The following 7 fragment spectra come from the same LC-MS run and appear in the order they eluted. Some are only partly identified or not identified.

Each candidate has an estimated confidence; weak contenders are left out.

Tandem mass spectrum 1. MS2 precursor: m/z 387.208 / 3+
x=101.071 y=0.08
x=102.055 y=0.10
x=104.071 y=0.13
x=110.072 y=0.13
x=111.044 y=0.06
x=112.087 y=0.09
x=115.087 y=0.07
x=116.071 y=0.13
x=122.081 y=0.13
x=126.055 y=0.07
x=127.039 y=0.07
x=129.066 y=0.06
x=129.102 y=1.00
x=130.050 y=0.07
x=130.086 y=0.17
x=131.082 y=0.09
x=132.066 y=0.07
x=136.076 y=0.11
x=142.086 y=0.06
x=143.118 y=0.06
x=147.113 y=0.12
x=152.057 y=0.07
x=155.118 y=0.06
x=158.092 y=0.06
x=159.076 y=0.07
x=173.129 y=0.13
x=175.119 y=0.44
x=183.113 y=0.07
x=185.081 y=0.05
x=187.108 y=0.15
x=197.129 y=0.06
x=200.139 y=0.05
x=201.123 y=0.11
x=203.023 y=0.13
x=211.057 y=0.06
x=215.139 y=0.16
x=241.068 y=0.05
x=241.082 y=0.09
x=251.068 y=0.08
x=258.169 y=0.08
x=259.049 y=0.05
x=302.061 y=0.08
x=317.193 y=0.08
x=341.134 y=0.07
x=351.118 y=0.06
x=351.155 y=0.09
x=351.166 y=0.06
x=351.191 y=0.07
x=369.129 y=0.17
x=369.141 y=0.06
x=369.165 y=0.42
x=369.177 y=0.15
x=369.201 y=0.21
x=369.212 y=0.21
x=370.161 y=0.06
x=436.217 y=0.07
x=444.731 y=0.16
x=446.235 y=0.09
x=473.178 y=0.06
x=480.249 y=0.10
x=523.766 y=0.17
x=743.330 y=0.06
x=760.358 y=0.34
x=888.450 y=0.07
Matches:
1. LSAKGQQ(deam)EAAR (confidence 50%)
2. LSAKGQ(deam)QEAAR (confidence 45%)
Localization is not certain.
From protein: Phosphoglycerate mutase 1 (GPM1, P00950); Measured neutral mass: 1158.602 Da
Annotated peaks for the leading candidate:
x=101.071 y=0.08 "imm. Q"
x=102.055 y=0.10 "imm. E"
x=104.071 y=0.13 "unknown"
x=110.072 y=0.13 "unknown"
x=111.044 y=0.06 "unknown"
x=112.087 y=0.09 "imm. R-NH3"
x=115.087 y=0.07 "unknown"
x=116.071 y=0.13 "unknown"
x=122.081 y=0.13 "unknown"
x=126.055 y=0.07 "unknown"
x=127.039 y=0.07 "unknown"
x=129.066 y=0.06 "unknown"
x=129.102 y=1.00 "unknown"
x=130.050 y=0.07 "unknown"
x=130.086 y=0.17 "unknown"
x=131.082 y=0.09 "unknown"
x=132.066 y=0.07 "unknown"
x=136.076 y=0.11 "unknown"
x=142.086 y=0.06 "unknown"
x=143.118 y=0.06 "unknown"
x=147.113 y=0.12 "unknown"
x=152.057 y=0.07 "unknown"
x=155.118 y=0.06 "unknown"
x=158.092 y=0.06 "y1-NH3"
x=159.076 y=0.07 "unknown"
x=173.129 y=0.13 "a2"
x=175.119 y=0.44 "y1"
x=183.113 y=0.07 "b2-H2O"
x=185.081 y=0.05 "unknown"
x=187.108 y=0.15 "unknown"
x=197.129 y=0.06 "unknown"
x=200.139 y=0.05 "unknown"
x=201.123 y=0.11 "b2"
x=203.023 y=0.13 "unknown"
x=211.057 y=0.06 "unknown"
x=215.139 y=0.16 "unknown"
x=241.068 y=0.05 "unknown"
x=241.082 y=0.09 "unknown"
x=251.068 y=0.08 "unknown"
x=258.169 y=0.08 "unknown"
x=259.049 y=0.05 "unknown"
x=302.061 y=0.08 "unknown"
x=317.193 y=0.08 "y3"
x=341.134 y=0.07 "unknown"
x=351.118 y=0.06 "unknown"
x=351.155 y=0.09 "unknown"
x=351.166 y=0.06 "unknown"
x=351.191 y=0.07 "unknown"
x=369.129 y=0.17 "unknown"
x=369.141 y=0.06 "unknown"
x=369.165 y=0.42 "unknown"
x=369.177 y=0.15 "unknown"
x=369.201 y=0.21 "unknown"
x=369.212 y=0.21 "unknown"
x=370.161 y=0.06 "unknown"
x=436.217 y=0.07 "y8-NH3(2+)"
x=444.731 y=0.16 "y8(2+)"
x=446.235 y=0.09 "y4"
x=473.178 y=0.06 "unknown"
x=480.249 y=0.10 "y9(2+)"
x=523.766 y=0.17 "y10(2+)"
x=743.330 y=0.06 "y7-NH3"
x=760.358 y=0.34 "y7"
x=888.450 y=0.07 "y8"

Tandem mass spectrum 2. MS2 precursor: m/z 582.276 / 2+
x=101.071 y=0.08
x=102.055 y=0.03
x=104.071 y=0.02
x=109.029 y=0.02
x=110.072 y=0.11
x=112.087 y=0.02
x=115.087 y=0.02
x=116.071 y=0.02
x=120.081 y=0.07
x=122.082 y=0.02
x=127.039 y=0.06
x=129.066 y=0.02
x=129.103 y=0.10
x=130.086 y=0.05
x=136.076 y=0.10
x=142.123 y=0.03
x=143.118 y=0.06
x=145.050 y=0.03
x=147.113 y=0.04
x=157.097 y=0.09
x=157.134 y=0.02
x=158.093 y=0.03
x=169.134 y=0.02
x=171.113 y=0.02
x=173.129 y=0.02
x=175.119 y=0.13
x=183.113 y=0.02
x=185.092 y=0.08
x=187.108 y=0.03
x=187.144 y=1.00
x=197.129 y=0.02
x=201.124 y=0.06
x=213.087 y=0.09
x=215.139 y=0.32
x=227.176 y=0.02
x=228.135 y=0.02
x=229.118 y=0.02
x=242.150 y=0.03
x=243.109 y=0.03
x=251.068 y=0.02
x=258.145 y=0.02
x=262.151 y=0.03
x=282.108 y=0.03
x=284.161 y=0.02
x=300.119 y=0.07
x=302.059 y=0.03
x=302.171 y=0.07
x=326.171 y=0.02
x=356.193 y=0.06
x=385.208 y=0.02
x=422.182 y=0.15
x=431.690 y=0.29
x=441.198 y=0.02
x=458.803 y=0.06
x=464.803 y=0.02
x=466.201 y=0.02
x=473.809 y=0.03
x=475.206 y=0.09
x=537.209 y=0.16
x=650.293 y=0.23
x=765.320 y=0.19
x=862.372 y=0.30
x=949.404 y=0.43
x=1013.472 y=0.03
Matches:
1. TISPDIDC(cam)SR (confidence 99%)
From protein: Non-specific lipid-transfer protein 1 (LTP1, P07597); Measured neutral mass: 1162.537 Da
Annotated peaks:
x=101.071 y=0.08 "unknown"
x=102.055 y=0.03 "unknown"
x=104.071 y=0.02 "unknown"
x=109.029 y=0.02 "unknown"
x=110.072 y=0.11 "unknown"
x=112.087 y=0.02 "imm. R-NH3"
x=115.087 y=0.02 "unknown"
x=116.071 y=0.02 "unknown"
x=120.081 y=0.07 "unknown"
x=122.082 y=0.02 "unknown"
x=127.039 y=0.06 "unknown"
x=129.066 y=0.02 "unknown"
x=129.103 y=0.10 "unknown"
x=130.086 y=0.05 "unknown"
x=136.076 y=0.10 "unknown"
x=142.123 y=0.03 "unknown"
x=143.118 y=0.06 "unknown"
x=145.050 y=0.03 "unknown"
x=147.113 y=0.04 "unknown"
x=157.097 y=0.09 "SP-CO internal"
x=157.134 y=0.02 "unknown"
x=158.093 y=0.03 "y1-NH3"
x=169.134 y=0.02 "unknown"
x=171.113 y=0.02 "unknown"
x=173.129 y=0.02 "IS-CO internal"
x=175.119 y=0.13 "y1"
x=183.113 y=0.02 "IS-H2O internal"
x=185.092 y=0.08 "SP internal"
x=187.108 y=0.03 "unknown"
x=187.144 y=1.00 "a2"
x=197.129 y=0.02 "b2-H2O"
x=201.124 y=0.06 "IS internal"
x=213.087 y=0.09 "PD internal"
x=215.139 y=0.32 "b2"
x=227.176 y=0.02 "unknown"
x=228.135 y=0.02 "unknown"
x=229.118 y=0.02 "DI internal"
x=242.150 y=0.03 "unknown"
x=243.109 y=0.03 "unknown"
x=251.068 y=0.02 "unknown"
x=258.145 y=0.02 "unknown"
x=262.151 y=0.03 "y2"
x=282.108 y=0.03 "SPD-H2O internal"
x=284.161 y=0.02 "b3-H2O"
x=300.119 y=0.07 "SPD internal"
x=302.059 y=0.03 "unknown"
x=302.171 y=0.07 "b3"
x=326.171 y=0.02 "PDI internal"
x=356.193 y=0.06 "unknown"
x=385.208 y=0.02 "unknown"
x=422.182 y=0.15 "y3"
x=431.690 y=0.29 "y7(2+)"
x=441.198 y=0.02 "PDID internal"
x=458.803 y=0.06 "unknown"
x=464.803 y=0.02 "unknown"
x=466.201 y=0.02 "y8-H2O(2+)"
x=473.809 y=0.03 "unknown"
x=475.206 y=0.09 "y8(2+)"
x=537.209 y=0.16 "y4"
x=650.293 y=0.23 "y5"
x=765.320 y=0.19 "y6"
x=862.372 y=0.30 "y7"
x=949.404 y=0.43 "y8"
x=1013.472 y=0.03 "unknown"

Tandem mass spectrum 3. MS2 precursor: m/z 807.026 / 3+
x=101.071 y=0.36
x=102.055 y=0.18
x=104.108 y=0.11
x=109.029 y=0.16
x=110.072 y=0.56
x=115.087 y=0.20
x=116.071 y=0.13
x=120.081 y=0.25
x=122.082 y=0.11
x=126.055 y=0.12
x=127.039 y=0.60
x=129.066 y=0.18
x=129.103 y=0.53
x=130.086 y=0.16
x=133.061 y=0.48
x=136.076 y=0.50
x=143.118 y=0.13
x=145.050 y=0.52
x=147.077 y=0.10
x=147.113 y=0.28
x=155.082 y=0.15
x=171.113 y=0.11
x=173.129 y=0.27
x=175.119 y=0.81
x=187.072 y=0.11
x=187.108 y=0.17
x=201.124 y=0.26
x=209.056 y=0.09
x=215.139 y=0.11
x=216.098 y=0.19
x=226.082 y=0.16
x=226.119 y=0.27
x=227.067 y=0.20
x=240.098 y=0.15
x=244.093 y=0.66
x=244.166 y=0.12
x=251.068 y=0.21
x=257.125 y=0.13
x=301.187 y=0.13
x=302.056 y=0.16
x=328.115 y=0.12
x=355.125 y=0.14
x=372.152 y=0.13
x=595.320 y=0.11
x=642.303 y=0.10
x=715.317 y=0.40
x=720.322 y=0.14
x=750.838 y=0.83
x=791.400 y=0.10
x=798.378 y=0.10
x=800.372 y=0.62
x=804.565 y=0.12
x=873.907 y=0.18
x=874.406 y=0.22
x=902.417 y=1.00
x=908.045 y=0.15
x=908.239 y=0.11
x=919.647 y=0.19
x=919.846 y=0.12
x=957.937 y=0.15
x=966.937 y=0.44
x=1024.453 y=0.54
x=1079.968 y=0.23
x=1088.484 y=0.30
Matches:
1. DQQDEGFVAGPEQQ(deam)EQERGDR (confidence 30%)
2. DQQDEGFVAGPEQQEQ(deam)ERGDR (confidence 30%)
3. DQQDEGFVAGPEQ(deam)QEQERGDR (confidence 25%)
Localization is not certain.
Measured neutral mass: 2418.056 Da
Annotated peaks for the leading candidate:
x=101.071 y=0.36 "imm. Q"
x=102.055 y=0.18 "imm. E"
x=104.108 y=0.11 "unknown"
x=109.029 y=0.16 "unknown"
x=110.072 y=0.56 "unknown"
x=115.087 y=0.20 "unknown"
x=116.071 y=0.13 "unknown"
x=120.081 y=0.25 "imm. F"
x=122.082 y=0.11 "unknown"
x=126.055 y=0.12 "unknown"
x=127.039 y=0.60 "unknown"
x=129.066 y=0.18 "AG internal"
x=129.103 y=0.53 "unknown"
x=130.086 y=0.16 "unknown"
x=133.061 y=0.48 "unknown"
x=136.076 y=0.50 "unknown"
x=143.118 y=0.13 "VA-CO internal"
x=145.050 y=0.52 "unknown"
x=147.077 y=0.10 "unknown"
x=147.113 y=0.28 "unknown"
x=155.082 y=0.15 "GP internal"
x=171.113 y=0.11 "VA internal"
x=173.129 y=0.27 "unknown"
x=175.119 y=0.81 "y1"
x=187.072 y=0.11 "EG internal"
x=187.108 y=0.17 "unknown"
x=201.124 y=0.26 "unknown"
x=209.056 y=0.09 "unknown"
x=215.139 y=0.11 "unknown"
x=216.098 y=0.19 "a2"
x=226.082 y=0.16 "b2-H2O"
x=226.119 y=0.27 "AGP internal"
x=227.067 y=0.20 "b2-NH3"
x=240.098 y=0.15 "unknown"
x=244.093 y=0.66 "b2"
x=244.166 y=0.12 "unknown"
x=251.068 y=0.21 "unknown"
x=257.125 y=0.13 "QQ internal"
x=301.187 y=0.13 "unknown"
x=302.056 y=0.16 "unknown"
x=328.115 y=0.12 "unknown"
x=355.125 y=0.14 "b3-NH3"
x=372.152 y=0.13 "b3"
x=595.320 y=0.11 "unknown"
x=642.303 y=0.10 "unknown"
x=715.317 y=0.40 "y12(2+)"
x=720.322 y=0.14 "unknown"
x=750.838 y=0.83 "y13(2+)"
x=791.400 y=0.10 "unknown"
x=798.378 y=0.10 "unknown"
x=800.372 y=0.62 "y14(2+)"
x=804.565 y=0.12 "unknown"
x=873.907 y=0.18 "y15(2+)"
x=874.406 y=0.22 "y15(2+) iso1"
x=902.417 y=1.00 "y16(2+)"
x=908.045 y=0.15 "unknown"
x=908.239 y=0.11 "unknown"
x=919.647 y=0.19 "unknown"
x=919.846 y=0.12 "unknown"
x=957.937 y=0.15 "y17-H2O(2+)"
x=966.937 y=0.44 "y17(2+)"
x=1024.453 y=0.54 "y18(2+)"
x=1079.968 y=0.23 "y19-NH3(2+)"
x=1088.484 y=0.30 "y19(2+)"

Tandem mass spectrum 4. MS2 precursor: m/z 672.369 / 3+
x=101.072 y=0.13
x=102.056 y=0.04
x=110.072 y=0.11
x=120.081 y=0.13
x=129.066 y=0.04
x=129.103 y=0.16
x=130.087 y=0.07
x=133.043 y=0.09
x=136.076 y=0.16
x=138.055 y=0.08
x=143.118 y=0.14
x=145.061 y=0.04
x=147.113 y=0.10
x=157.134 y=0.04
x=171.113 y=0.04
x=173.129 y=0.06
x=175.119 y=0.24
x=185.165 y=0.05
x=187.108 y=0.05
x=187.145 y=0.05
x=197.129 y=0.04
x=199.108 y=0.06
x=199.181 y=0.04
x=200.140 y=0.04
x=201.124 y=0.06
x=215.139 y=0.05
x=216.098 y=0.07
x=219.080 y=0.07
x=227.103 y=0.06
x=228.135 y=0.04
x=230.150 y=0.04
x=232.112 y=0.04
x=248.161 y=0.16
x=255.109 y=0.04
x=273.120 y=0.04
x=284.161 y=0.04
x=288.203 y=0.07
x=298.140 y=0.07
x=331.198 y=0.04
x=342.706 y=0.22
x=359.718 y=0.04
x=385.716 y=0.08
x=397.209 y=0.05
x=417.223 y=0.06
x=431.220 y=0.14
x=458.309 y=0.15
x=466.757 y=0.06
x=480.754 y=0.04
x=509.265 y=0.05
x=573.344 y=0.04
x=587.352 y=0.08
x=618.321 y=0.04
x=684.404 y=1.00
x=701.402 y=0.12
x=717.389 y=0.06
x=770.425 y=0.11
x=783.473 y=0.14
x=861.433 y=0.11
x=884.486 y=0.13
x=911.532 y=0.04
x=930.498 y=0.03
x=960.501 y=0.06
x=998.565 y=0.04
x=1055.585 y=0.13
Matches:
1. AM(ox)VK(me)LQC(cam)VGSQVPEAVLR (confidence 85%)
Measured neutral mass: 2014.085 Da
Annotated peaks:
x=101.072 y=0.13 "imm. Q"
x=102.056 y=0.04 "imm. E"
x=110.072 y=0.11 "unknown"
x=120.081 y=0.13 "unknown"
x=129.066 y=0.04 "unknown"
x=129.103 y=0.16 "unknown"
x=130.087 y=0.07 "unknown"
x=133.043 y=0.09 "imm. C(cam)"
x=136.076 y=0.16 "unknown"
x=138.055 y=0.08 "unknown"
x=143.118 y=0.14 "AV-CO internal"
x=145.061 y=0.04 "GS internal"
x=147.113 y=0.10 "unknown"
x=157.134 y=0.04 "unknown"
x=171.113 y=0.04 "AV internal"
x=173.129 y=0.06 "unknown"
x=175.119 y=0.24 "y1"
x=185.165 y=0.05 "unknown"
x=187.108 y=0.05 "unknown"
x=187.145 y=0.05 "unknown"
x=197.129 y=0.04 "VP internal"
x=199.108 y=0.06 "PE-CO internal"
x=199.181 y=0.04 "unknown"
x=200.140 y=0.04 "QV-CO internal"
x=201.124 y=0.06 "unknown"
x=215.139 y=0.05 "unknown"
x=216.098 y=0.07 "SQ internal"
x=219.080 y=0.07 "b2"
x=227.103 y=0.06 "PE internal"
x=228.135 y=0.04 "QV internal"
x=230.150 y=0.04 "unknown"
x=232.112 y=0.04 "unknown"
x=248.161 y=0.16 "unknown"
x=255.109 y=0.04 "GSQ-H2O internal"
x=273.120 y=0.04 "GSQ internal"
x=284.161 y=0.04 "unknown"
x=288.203 y=0.07 "y2"
x=298.140 y=0.07 "PEA internal"
x=331.198 y=0.04 "unknown"
x=342.706 y=0.22 "y6(2+)"
x=359.718 y=0.04 "unknown"
x=385.716 y=0.08 "unknown"
x=397.209 y=0.05 "VPEA internal"
x=417.223 y=0.06 "unknown"
x=431.220 y=0.14 "b7(2+)"
x=458.309 y=0.15 "y4"
x=466.757 y=0.06 "unknown"
x=480.754 y=0.04 "b8(2+)"
x=509.265 y=0.05 "b9(2+)"
x=573.344 y=0.04 "b5"
x=587.352 y=0.08 "y5"
x=618.321 y=0.04 "unknown"
x=684.404 y=1.00 "y6"
x=701.402 y=0.12 "b6"
x=717.389 y=0.06 "unknown"
x=770.425 y=0.11 "unknown"
x=783.473 y=0.14 "y7"
x=861.433 y=0.11 "b7"
x=884.486 y=0.13 "unknown"
x=911.532 y=0.04 "y8"
x=930.498 y=0.03 "unknown"
x=960.501 y=0.06 "b8"
x=998.565 y=0.04 "y9"
x=1055.585 y=0.13 "y10"

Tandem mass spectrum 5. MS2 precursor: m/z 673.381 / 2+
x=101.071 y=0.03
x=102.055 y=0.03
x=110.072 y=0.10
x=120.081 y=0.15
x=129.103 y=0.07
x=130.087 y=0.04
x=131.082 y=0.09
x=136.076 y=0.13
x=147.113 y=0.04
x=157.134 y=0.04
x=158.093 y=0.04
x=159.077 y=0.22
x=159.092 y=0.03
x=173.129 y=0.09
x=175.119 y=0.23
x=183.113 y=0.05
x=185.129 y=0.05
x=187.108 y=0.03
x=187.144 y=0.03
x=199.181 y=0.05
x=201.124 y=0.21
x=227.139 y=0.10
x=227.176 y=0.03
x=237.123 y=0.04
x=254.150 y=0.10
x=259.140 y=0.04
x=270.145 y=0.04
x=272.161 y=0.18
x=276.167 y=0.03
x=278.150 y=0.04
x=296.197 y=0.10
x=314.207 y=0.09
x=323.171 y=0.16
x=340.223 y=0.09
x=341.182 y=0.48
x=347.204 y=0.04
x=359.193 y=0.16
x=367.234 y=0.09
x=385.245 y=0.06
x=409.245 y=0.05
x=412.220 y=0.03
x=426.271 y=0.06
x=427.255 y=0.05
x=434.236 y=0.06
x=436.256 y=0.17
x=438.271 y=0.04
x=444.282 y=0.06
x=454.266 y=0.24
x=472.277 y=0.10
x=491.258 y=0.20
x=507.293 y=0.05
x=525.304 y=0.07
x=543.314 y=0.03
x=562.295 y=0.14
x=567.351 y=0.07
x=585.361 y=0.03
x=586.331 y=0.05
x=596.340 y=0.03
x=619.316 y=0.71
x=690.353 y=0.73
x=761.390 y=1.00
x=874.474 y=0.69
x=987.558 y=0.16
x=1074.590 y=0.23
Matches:
1. SALSLLAAGAGSATR (confidence 99%)
Measured neutral mass: 1344.747 Da
Annotated peaks:
x=101.071 y=0.03 "unknown"
x=102.055 y=0.03 "unknown"
x=110.072 y=0.10 "unknown"
x=120.081 y=0.15 "unknown"
x=129.103 y=0.07 "unknown"
x=130.087 y=0.04 "unknown"
x=131.082 y=0.09 "a2"
x=136.076 y=0.13 "unknown"
x=147.113 y=0.04 "unknown"
x=157.134 y=0.04 "AL-CO internal"
x=158.093 y=0.04 "y1-NH3"
x=159.077 y=0.22 "b2"
x=159.092 y=0.03 "unknown"
x=173.129 y=0.09 "LS-CO internal"
x=175.119 y=0.23 "y1"
x=183.113 y=0.05 "LS-H2O internal"
x=185.129 y=0.05 "AL internal"
x=187.108 y=0.03 "unknown"
x=187.144 y=0.03 "unknown"
x=199.181 y=0.05 "LL-CO internal"
x=201.124 y=0.21 "LS internal"
x=227.139 y=0.10 "unknown"
x=227.176 y=0.03 "LL internal"
x=237.123 y=0.04 "unknown"
x=254.150 y=0.10 "b3-H2O"
x=259.140 y=0.04 "y2-NH3"
x=270.145 y=0.04 "unknown"
x=272.161 y=0.18 "b3"
x=276.167 y=0.03 "y2"
x=278.150 y=0.04 "unknown"
x=296.197 y=0.10 "LSL-H2O internal"
x=314.207 y=0.09 "LSL internal"
x=323.171 y=0.16 "unknown"
x=340.223 y=0.09 "unknown"
x=341.182 y=0.48 "b4-H2O"
x=347.204 y=0.04 "y3"
x=359.193 y=0.16 "b4"
x=367.234 y=0.09 "unknown"
x=385.245 y=0.06 "ALSL internal"
x=409.245 y=0.05 "unknown"
x=412.220 y=0.03 "unknown"
x=426.271 y=0.06 "unknown"
x=427.255 y=0.05 "unknown"
x=434.236 y=0.06 "y4"
x=436.256 y=0.17 "unknown"
x=438.271 y=0.04 "unknown"
x=444.282 y=0.06 "a5"
x=454.266 y=0.24 "b5-H2O"
x=472.277 y=0.10 "b5"
x=491.258 y=0.20 "y5"
x=507.293 y=0.05 "unknown"
x=525.304 y=0.07 "unknown"
x=543.314 y=0.03 "unknown"
x=562.295 y=0.14 "y6"
x=567.351 y=0.07 "b6-H2O"
x=585.361 y=0.03 "b6"
x=586.331 y=0.05 "unknown"
x=596.340 y=0.03 "unknown"
x=619.316 y=0.71 "y7"
x=690.353 y=0.73 "y8"
x=761.390 y=1.00 "y9"
x=874.474 y=0.69 "y10"
x=987.558 y=0.16 "y11"
x=1074.590 y=0.23 "y12"

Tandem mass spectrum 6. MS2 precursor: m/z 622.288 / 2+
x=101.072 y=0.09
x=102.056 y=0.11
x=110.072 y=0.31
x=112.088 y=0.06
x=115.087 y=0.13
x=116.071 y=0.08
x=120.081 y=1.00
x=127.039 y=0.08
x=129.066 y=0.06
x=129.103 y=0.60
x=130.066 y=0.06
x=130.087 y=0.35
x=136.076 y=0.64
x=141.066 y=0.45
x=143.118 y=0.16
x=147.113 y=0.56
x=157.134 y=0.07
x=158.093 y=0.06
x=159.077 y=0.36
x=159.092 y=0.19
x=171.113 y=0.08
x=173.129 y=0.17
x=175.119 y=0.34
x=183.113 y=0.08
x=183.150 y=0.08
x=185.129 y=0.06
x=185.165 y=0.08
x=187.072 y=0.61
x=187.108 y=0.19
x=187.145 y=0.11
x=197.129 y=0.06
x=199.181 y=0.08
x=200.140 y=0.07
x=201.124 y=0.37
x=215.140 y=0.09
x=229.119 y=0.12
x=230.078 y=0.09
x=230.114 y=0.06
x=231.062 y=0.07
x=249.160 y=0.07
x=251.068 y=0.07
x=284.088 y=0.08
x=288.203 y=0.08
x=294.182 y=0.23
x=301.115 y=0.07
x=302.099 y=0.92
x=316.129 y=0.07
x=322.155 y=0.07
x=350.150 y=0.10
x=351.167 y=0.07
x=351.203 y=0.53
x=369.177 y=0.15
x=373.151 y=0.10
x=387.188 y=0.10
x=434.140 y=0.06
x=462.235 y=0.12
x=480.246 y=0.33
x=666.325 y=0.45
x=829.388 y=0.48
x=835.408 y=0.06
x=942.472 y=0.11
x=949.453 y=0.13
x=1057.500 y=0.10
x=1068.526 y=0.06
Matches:
1. ADN(deam)LYWEGFK (confidence 99%)
Measured neutral mass: 1242.561 Da
Annotated peaks:
x=101.072 y=0.09 "unknown"
x=102.056 y=0.11 "imm. E"
x=110.072 y=0.31 "unknown"
x=112.088 y=0.06 "unknown"
x=115.087 y=0.13 "unknown"
x=116.071 y=0.08 "unknown"
x=120.081 y=1.00 "imm. F"
x=127.039 y=0.08 "unknown"
x=129.066 y=0.06 "unknown"
x=129.103 y=0.60 "y1-H2O"
x=130.066 y=0.06 "unknown"
x=130.087 y=0.35 "y1-NH3"
x=136.076 y=0.64 "imm. Y"
x=141.066 y=0.45 "unknown"
x=143.118 y=0.16 "unknown"
x=147.113 y=0.56 "y1"
x=157.134 y=0.07 "unknown"
x=158.093 y=0.06 "unknown"
x=159.077 y=0.36 "a2"
x=159.092 y=0.19 "imm. W"
x=171.113 y=0.08 "unknown"
x=173.129 y=0.17 "unknown"
x=175.119 y=0.34 "unknown"
x=183.113 y=0.08 "unknown"
x=183.150 y=0.08 "unknown"
x=185.129 y=0.06 "unknown"
x=185.165 y=0.08 "unknown"
x=187.072 y=0.61 "b2"
x=187.108 y=0.19 "unknown"
x=187.145 y=0.11 "unknown"
x=197.129 y=0.06 "unknown"
x=199.181 y=0.08 "unknown"
x=200.140 y=0.07 "unknown"
x=201.124 y=0.37 "N(deam)L-CO internal"
x=215.140 y=0.09 "unknown"
x=229.119 y=0.12 "N(deam)L internal"
x=230.078 y=0.09 "unknown"
x=230.114 y=0.06 "unknown"
x=231.062 y=0.07 "DN(deam) internal"
x=249.160 y=0.07 "unknown"
x=251.068 y=0.07 "unknown"
x=284.088 y=0.08 "b3-H2O"
x=288.203 y=0.08 "unknown"
x=294.182 y=0.23 "y2"
x=301.115 y=0.07 "unknown"
x=302.099 y=0.92 "b3"
x=316.129 y=0.07 "WE internal"
x=322.155 y=0.07 "YW-CO internal"
x=350.150 y=0.10 "YW internal"
x=351.167 y=0.07 "unknown"
x=351.203 y=0.53 "y3"
x=369.177 y=0.15 "unknown"
x=373.151 y=0.10 "WEG internal"
x=387.188 y=0.10 "unknown"
x=434.140 y=0.06 "unknown"
x=462.235 y=0.12 "y4-H2O"
x=480.246 y=0.33 "y4"
x=666.325 y=0.45 "y5"
x=829.388 y=0.48 "y6"
x=835.408 y=0.06 "unknown"
x=942.472 y=0.11 "y7"
x=949.453 y=0.13 "unknown"
x=1057.500 y=0.10 "y8"
x=1068.526 y=0.06 "unknown"

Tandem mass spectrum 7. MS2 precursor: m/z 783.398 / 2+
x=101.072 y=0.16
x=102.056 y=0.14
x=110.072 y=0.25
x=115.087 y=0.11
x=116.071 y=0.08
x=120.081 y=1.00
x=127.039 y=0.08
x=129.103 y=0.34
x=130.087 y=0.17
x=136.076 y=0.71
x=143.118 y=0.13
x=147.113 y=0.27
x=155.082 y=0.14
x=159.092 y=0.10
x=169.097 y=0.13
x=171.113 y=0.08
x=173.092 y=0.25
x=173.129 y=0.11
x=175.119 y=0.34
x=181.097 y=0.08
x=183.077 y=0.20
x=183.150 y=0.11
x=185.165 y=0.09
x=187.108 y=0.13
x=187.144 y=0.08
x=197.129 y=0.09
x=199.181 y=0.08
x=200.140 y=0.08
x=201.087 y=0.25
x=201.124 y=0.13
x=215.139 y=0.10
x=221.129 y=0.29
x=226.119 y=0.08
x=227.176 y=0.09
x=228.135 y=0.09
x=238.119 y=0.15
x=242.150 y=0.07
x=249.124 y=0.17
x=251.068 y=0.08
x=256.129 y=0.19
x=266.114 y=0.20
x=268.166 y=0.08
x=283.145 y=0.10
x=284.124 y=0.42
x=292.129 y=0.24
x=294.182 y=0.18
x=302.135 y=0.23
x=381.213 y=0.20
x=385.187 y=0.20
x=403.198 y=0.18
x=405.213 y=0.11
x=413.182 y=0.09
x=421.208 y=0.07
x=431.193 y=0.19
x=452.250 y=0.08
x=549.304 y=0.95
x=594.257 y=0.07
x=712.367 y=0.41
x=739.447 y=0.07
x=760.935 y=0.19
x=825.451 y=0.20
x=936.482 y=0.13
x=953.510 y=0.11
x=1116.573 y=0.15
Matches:
1. EATFYQIYPASFK selected as M+1 (confidence 99%)
From protein: Oligo-1,6-glucosidase IMA1 (IMA1, P53051); Measured neutral mass: 1564.781 Da (M+1 peak)
Annotated peaks:
x=101.072 y=0.16 "imm. Q"
x=102.056 y=0.14 "a1"
x=110.072 y=0.25 "unknown"
x=115.087 y=0.11 "unknown"
x=116.071 y=0.08 "unknown"
x=120.081 y=1.00 "imm. F"
x=127.039 y=0.08 "unknown"
x=129.103 y=0.34 "y1-H2O"
x=130.087 y=0.17 "y1-NH3"
x=136.076 y=0.71 "imm. Y"
x=143.118 y=0.13 "unknown"
x=147.113 y=0.27 "y1"
x=155.082 y=0.14 "unknown"
x=159.092 y=0.10 "unknown"
x=169.097 y=0.13 "PA internal"
x=171.113 y=0.08 "unknown"
x=173.092 y=0.25 "a2"
x=173.129 y=0.11 "unknown"
x=175.119 y=0.34 "unknown"
x=181.097 y=0.08 "unknown"
x=183.077 y=0.20 "b2-H2O"
x=183.150 y=0.11 "unknown"
x=185.165 y=0.09 "unknown"
x=187.108 y=0.13 "unknown"
x=187.144 y=0.08 "unknown"
x=197.129 y=0.09 "unknown"
x=199.181 y=0.08 "unknown"
x=200.140 y=0.08 "unknown"
x=201.087 y=0.25 "b2"
x=201.124 y=0.13 "unknown"
x=215.139 y=0.10 "unknown"
x=221.129 y=0.29 "TF-CO internal"
x=226.119 y=0.08 "unknown"
x=227.176 y=0.09 "unknown"
x=228.135 y=0.09 "unknown"
x=238.119 y=0.15 "PAS-H2O internal"
x=242.150 y=0.07 "QI internal"
x=249.124 y=0.17 "TF internal"
x=251.068 y=0.08 "unknown"
x=256.129 y=0.19 "PAS internal"
x=266.114 y=0.20 "unknown"
x=268.166 y=0.08 "unknown"
x=283.145 y=0.10 "unknown"
x=284.124 y=0.42 "b3-H2O"
x=292.129 y=0.24 "YQ internal"
x=294.182 y=0.18 "y2"
x=302.135 y=0.23 "b3"
x=381.213 y=0.20 "y3"
x=385.187 y=0.20 "unknown"
x=403.198 y=0.18 "PASF internal"
x=405.213 y=0.11 "YQI internal"
x=413.182 y=0.09 "unknown"
x=421.208 y=0.07 "unknown"
x=431.193 y=0.19 "b4-H2O"
x=452.250 y=0.08 "y4"
x=549.304 y=0.95 "y5"
x=594.257 y=0.07 "b5-H2O"
x=712.367 y=0.41 "y6"
x=739.447 y=0.07 "unknown"
x=760.935 y=0.19 "unknown"
x=825.451 y=0.20 "y7"
x=936.482 y=0.13 "y8-NH3"
x=953.510 y=0.11 "y8"
x=1116.573 y=0.15 "y9"

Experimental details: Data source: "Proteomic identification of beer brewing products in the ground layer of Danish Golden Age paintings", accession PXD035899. Recorded for this sample: material: painting ground layer (canvas). The proteins underwent trypsin digestion. Fragmentation: HCD; instrument: Q Exactive HF.